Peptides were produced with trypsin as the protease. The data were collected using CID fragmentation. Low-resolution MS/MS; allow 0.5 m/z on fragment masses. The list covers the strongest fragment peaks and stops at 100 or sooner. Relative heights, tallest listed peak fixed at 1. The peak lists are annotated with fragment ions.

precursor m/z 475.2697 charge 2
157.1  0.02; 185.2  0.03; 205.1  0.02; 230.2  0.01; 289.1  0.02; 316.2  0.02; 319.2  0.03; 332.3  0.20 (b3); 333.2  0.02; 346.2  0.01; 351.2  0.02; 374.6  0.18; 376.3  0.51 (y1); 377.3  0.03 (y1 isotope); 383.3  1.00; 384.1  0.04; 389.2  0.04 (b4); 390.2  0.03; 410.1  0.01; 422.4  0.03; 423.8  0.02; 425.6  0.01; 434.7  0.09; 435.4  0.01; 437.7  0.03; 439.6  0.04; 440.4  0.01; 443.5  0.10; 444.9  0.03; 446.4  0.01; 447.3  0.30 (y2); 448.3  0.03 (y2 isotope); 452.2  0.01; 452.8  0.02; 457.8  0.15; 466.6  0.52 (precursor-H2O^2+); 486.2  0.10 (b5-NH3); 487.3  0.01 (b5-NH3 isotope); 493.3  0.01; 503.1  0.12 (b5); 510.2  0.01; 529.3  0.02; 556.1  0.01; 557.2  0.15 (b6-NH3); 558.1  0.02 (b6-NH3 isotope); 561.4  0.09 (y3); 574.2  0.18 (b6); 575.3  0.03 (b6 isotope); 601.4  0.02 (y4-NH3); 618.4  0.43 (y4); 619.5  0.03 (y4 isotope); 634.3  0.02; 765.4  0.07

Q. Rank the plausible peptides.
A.
1) M[Oxidation]LAGNAK[TMT6plex] - 95%

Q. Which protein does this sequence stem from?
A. Phosphatidylcholine translocator ABCB4 (Abcb4, P21440, Mus musculus), residues 874 to 880.